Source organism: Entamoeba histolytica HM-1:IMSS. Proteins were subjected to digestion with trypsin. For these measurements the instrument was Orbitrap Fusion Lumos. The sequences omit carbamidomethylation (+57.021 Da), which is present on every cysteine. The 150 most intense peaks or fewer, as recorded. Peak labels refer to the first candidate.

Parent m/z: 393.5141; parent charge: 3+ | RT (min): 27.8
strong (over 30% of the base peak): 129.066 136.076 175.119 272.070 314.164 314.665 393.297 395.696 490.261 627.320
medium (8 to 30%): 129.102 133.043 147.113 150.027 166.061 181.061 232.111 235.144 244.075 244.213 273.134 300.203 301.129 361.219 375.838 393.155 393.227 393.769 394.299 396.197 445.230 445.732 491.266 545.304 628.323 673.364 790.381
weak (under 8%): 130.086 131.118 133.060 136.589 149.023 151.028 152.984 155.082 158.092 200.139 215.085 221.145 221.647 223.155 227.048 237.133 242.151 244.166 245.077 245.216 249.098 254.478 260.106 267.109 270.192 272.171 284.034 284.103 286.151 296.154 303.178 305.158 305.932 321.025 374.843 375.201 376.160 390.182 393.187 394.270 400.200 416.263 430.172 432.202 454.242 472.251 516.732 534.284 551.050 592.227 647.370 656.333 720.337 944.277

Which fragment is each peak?
175.119: y1 +R
361.219: y3 +SV
490.261: y4 +E
627.320: y5 +H
314.164: y5²⁺
790.381: y6 +Y
395.696: y6²⁺
445.230: y7²⁺ +V
158.092: y1-NH3
472.251: y4-H2O
305.158: y5-H2O²⁺
516.732: y8-NH3²⁺
272.070: b2-H2O
232.111: int CV-CO
249.098: int HE-H2O
260.106: int CV
267.109: int HE
273.134: int YH-CO
301.129: int YH
400.200: int VYH
430.172: int YHE
133.043: imm. C(cam)
136.076: imm. Y
314.665: y5²⁺ 13C
396.197: y6²⁺ 13C
445.732: y7²⁺ 13C
491.266: y4 13C
628.323: y5 13C

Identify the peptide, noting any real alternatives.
{"ECVYHESVR": "99%"}

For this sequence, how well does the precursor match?
The error is +1.6 ppm relative to the theoretical m/z of 393.5135.